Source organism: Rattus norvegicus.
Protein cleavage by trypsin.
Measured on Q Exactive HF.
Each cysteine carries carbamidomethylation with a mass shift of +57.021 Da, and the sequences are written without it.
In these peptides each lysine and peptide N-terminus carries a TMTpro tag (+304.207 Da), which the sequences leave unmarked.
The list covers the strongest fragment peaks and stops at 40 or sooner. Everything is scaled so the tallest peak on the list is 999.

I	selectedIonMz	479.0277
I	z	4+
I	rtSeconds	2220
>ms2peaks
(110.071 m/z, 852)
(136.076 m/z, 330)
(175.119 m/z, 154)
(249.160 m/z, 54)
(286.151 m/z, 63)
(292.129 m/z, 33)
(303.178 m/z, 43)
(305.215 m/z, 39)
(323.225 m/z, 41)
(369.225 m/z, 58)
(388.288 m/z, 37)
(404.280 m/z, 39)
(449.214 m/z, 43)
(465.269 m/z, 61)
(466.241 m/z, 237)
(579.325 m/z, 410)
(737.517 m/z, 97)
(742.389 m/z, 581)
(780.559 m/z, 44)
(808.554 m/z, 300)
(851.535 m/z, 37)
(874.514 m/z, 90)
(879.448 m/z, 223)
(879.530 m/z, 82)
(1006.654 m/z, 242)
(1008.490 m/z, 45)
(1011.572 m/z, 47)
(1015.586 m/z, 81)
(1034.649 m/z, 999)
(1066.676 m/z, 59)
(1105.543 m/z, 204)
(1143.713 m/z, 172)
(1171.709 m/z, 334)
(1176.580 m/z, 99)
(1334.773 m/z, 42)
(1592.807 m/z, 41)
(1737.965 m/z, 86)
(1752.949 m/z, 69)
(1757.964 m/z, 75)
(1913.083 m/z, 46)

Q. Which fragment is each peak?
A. 175.12 y1, 303.18 y2, 466.24 y3, 579.33 y4, 742.39 y5, 879.45 y6, 1008.49 y7, 1105.54 y8, 1176.58 y9, 737.52 b1, 808.55 b2, 1034.65 b4, 1171.71 b5, 1334.77 b6, 286.15 y2-NH3, 449.21 y3-NH3, 780.56 a2, 1006.65 a4, 1143.71 a5, 1913.08 p, 292.13 internal YQ, 110.07 imm. H, 136.08 imm. Y, 305.22 whole tag

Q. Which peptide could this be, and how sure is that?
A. KAPEHYLYQR
Certainty: near certain

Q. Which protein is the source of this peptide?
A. Metal transporter (Cnnm1, A0A8I6G7K3), residues 655 to 664.

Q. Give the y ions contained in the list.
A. y1, y2, y3, y4, y5, y6, y7, y8 and y9.

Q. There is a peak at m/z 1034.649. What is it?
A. That's b4 at m/z 1034.649, in other words the first 4 residues (KAPE), charge 1+.